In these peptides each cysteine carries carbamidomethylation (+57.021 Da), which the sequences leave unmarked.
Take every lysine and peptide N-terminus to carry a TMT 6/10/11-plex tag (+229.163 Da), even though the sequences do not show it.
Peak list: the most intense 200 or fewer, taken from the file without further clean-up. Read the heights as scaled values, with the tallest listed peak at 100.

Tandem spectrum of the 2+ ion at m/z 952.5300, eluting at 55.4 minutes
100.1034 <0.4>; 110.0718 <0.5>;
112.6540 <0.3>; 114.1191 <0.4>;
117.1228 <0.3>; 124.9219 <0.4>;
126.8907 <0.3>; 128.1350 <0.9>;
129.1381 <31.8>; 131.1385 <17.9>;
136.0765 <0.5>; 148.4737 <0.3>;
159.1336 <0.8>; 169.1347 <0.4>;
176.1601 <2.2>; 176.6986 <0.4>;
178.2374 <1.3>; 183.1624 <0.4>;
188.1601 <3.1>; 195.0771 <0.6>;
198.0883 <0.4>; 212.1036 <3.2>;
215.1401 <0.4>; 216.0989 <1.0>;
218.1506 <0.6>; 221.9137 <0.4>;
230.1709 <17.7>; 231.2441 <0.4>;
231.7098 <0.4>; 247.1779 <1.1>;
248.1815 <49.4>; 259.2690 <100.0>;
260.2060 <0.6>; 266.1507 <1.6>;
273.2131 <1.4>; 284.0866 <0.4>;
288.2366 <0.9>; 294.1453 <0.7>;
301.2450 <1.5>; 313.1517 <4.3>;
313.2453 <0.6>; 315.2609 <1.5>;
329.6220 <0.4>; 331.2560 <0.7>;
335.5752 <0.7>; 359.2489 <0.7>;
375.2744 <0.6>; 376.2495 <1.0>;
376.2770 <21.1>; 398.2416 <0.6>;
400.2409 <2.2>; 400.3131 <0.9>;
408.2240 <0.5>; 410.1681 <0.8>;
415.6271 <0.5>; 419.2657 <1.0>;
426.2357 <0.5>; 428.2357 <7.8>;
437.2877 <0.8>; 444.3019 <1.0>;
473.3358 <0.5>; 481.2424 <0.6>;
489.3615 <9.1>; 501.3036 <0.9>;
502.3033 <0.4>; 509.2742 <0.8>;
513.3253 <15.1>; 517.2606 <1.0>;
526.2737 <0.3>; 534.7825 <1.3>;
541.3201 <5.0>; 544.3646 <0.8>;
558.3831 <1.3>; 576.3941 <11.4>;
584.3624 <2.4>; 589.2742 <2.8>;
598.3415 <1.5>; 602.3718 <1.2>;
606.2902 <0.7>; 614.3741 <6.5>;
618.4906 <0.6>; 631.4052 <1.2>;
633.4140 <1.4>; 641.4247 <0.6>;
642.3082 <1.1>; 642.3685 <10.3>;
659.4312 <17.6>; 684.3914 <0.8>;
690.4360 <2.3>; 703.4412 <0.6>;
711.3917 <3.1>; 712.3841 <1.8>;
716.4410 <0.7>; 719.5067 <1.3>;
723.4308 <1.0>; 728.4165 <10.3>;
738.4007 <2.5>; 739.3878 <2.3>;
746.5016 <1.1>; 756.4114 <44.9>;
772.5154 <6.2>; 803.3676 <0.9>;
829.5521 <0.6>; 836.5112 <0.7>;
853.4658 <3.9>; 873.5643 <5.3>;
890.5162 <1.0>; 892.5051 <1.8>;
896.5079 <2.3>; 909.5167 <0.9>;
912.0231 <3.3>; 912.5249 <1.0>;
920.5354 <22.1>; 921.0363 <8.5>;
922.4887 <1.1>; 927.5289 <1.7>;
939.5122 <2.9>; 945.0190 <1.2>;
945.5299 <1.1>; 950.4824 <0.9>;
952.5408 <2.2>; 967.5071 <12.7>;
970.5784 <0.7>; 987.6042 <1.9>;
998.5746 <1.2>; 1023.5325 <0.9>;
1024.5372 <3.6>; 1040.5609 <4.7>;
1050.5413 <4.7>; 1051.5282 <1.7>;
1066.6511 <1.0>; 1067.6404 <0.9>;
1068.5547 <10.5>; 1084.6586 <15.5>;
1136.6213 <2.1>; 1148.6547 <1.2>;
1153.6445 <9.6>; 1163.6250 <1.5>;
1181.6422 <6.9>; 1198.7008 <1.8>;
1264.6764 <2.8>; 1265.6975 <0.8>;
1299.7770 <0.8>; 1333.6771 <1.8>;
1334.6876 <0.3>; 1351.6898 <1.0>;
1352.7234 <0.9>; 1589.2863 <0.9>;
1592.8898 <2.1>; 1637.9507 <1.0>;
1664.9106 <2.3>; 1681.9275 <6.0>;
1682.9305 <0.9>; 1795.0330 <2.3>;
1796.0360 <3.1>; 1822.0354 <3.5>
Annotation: 376.2770 y1 +K, 489.3615 y2 +I, 576.3941 y3 +S, 723.4308 y4 +M(+15.99), 836.5112 y5 +I, 1148.6547 y8 +PNT, 428.2357 b2 +Q(-17.03)S, 541.3201 b3 +I, 642.3685 b4 +T, 756.4114 b5 +N, 853.4658 b6 +P, 967.5071 b7 +N, 1068.5547 b8 +T, 1181.6422 b9 +I, 359.2489 y1-NH3, 558.3831 y3-H2O, 659.4312 y4-CH4SO, 772.5154 y5-CH4SO, 873.5643 y6-CH4SO, 920.5354 y6-NH3, 987.6042 y7-CH4SO, 1084.6586 y8-CH4SO, 1198.7008 y9-CH4SO, 738.4007 b5-H2O, 739.3878 b5-NH3, 950.4824 b7-NH3, 1050.5413 b8-H2O, 1051.5282 b8-NH3, 1163.6250 b9-H2O, 1264.6764 b10-CH4SO, 400.2409 a2, 513.3253 a3, 614.3741 a4, 728.4165 a5, 939.5122 a7, 1040.5609 a8, 1153.6445 a9, 952.5408 precursor++, 313.1517 internal TNP, 426.2357 internal ITNP, 230.1709 whole tag, 128.1350 reporter, 129.1381 reporter, 131.1385 reporter
Candidates: {"Q(-17.03)SITNPNTIM(+15.99)SIK": 0.70}

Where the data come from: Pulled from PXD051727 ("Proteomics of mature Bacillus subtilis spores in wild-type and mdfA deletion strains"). The sample was prepared from Bacillus subtilis PY79. Conditions of this sample: strain: PY79; material: mature spores; extract: high pH reversed-phase peptide fraction; fraction: 6. Digestion of the proteins employed trypsin. Spectrometer: Orbitrap Fusion.